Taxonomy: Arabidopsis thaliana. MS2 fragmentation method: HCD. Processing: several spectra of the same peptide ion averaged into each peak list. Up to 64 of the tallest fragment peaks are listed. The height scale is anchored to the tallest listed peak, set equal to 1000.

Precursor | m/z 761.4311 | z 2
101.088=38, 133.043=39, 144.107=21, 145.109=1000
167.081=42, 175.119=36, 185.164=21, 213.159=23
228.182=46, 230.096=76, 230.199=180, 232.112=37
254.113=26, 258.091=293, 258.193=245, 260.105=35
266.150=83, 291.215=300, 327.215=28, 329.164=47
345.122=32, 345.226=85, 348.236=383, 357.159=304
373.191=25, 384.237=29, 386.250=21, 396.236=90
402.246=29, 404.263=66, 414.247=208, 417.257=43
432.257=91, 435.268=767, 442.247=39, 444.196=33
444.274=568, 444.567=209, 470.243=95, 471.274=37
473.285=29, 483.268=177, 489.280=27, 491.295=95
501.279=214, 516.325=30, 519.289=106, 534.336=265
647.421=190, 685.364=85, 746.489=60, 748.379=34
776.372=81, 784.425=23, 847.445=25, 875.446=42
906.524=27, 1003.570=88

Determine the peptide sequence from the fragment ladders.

Given a precursor m/z of 761.4311 and a charge of 2+, the neutral mass equals 1520.848 Da.

The y ions, taken from the C-terminus, build up from water plus a proton (19.018):
y1 291.215: +272.197 = K(+144.10)
y2 348.236: +57.021 = G
y3 435.268: +87.032 = S
y4 534.336: +99.068 = V
y5 647.421: +113.085 = L/I
y6 746.489: +99.068 = V
y? 906.524: +160.035 = a gap consistent with C + G
y? 1003.570: +97.046 = P
Last y -> MH+ (whole peptide): 518.28 = an open gap

Beginning at a proton (1.007), read the b ions from the N-terminus:
b1 258.193: +257.186 = L/I with the terminal +144.10
b2 345.226: +87.033 = S
b3 432.257: +87.031 = S
b4 519.289: +87.032 = S
b6 776.372: +257.083 = a gap consistent with E + Q
b7 875.446: +99.074 = V

That gives (+144.10)-LSSSP<160.035>VLVSGK(+144.10); these steps do not settle the rest. L stands for leucine or isoleucine, which have the same mass.

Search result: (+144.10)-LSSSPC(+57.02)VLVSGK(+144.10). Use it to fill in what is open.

160.035 = C(+57.02) (calculated 160.031)
Peptide mass: 1520.848 Da (calculated).

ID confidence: high, 99%
Assigned peaks: 291.215 (y1); 348.236 (y2); 435.268 (y3); 534.336 (y4); 647.421 (y5); 746.489 (y6); 906.524 (y7); 1003.570 (y8); 258.193 (b1); 345.226 (b2); 432.257 (b3); 519.289 (b4); 776.372 (b6); 875.446 (b7); 417.257 (y3-H2O); 516.325 (y4-H2O); 327.215 (b2-H2O); 414.247 (b3-H2O); 501.279 (b4-H2O); 230.199 (a1); 404.263 (a3); 491.295 (a4); 748.379 (a6); 847.445 (a7); 185.164 (int VL-CO); 213.159 (int VL); 230.096 (int PC(+57.02)-CO); 232.112 (int C(+57.02)V-CO); 258.091 (int PC(+57.02)); 260.105 (int C(+57.02)V); 345.122 (int SPC(+57.02)); 357.159 (int PC(+57.02)V); 373.191 (int C(+57.02)VL); 444.196 (int SPC(+57.02)V); 470.243 (int PC(+57.02)VL); 133.043 (imm C(cam)); 145.109 (cleaved tag)